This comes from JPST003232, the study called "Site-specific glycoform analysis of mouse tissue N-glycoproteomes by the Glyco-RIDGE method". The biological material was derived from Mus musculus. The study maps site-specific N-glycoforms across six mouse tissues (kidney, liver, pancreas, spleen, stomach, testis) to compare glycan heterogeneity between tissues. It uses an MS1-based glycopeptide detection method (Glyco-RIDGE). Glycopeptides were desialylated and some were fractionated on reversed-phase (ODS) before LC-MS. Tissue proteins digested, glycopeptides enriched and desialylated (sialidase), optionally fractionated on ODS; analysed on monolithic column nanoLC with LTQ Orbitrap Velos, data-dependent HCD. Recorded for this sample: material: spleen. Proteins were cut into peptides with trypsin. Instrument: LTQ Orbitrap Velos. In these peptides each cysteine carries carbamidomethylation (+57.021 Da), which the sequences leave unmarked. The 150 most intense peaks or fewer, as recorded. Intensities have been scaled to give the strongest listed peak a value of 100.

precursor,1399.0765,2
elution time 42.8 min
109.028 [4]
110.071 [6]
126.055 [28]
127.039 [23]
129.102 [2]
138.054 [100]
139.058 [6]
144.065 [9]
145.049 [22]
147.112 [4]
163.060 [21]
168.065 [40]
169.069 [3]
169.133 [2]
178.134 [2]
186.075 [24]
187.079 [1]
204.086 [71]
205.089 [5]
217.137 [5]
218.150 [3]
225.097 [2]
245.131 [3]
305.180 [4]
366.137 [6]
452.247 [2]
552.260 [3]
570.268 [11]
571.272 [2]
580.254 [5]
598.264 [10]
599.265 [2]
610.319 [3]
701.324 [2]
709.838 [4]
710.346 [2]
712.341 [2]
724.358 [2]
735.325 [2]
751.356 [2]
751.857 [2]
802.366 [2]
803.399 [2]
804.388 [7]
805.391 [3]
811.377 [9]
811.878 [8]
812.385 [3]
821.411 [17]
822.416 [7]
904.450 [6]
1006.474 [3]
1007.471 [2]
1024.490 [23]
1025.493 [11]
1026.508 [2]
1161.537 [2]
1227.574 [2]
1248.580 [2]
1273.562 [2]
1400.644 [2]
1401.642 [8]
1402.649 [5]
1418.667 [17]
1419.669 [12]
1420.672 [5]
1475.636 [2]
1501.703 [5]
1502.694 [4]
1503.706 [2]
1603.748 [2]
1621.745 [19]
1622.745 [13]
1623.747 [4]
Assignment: IMESHPN[+1378.4757]GTFSAK (probable)
Mods: an N-glycan of composition HexNAc2Hex6 on N7
Share of listed intensity explained: 70%
Protein match: Immunoglobulin heavy constant mu (Ighm, P01872)
Residues: 274-286
Stretches of unproven order: I1-M2, E3-H5, G8-T9
Marked peaks:
147.11: y1
218.15: y2
305.18: y3
452.25: y4
610.32: y6
724.36: y7
821.41: y8
245.13: b2
598.26: b5
129.10: y1-H2O
803.40: y8-H2O
804.39: y8-NH3
580.25: b5-H2O
217.14: a2
570.27: a5
138.05: oxonium HexNAc fragment
144.07: oxonium HexNAc fragment
168.07: oxonium HexNAc-2H2O
186.08: oxonium HexNAc-H2O
204.09: oxonium HexNAc
366.14: oxonium HexHexNAc
709.84: Y0^2
811.38: Y1^2
1418.67: Y0
1621.75: Y1
225.10: internal SH
110.07: imm. H
139.06: oxonium HexNAc fragment M+1
169.07: oxonium HexNAc-2H2O M+1
187.08: oxonium HexNAc-H2O M+1
205.09: oxonium HexNAc M+1
571.27: a5 M+1
599.27: b5 M+1
710.35: Y0^2 M+1
805.39: y8-NH3 M+1
811.88: Y1^2 M+1
812.39: Y1^2 M+2
822.42: y8 M+1
1419.67: Y0 M+1
1420.67: Y0 M+2
1622.75: Y1 M+1
1623.75: Y1 M+2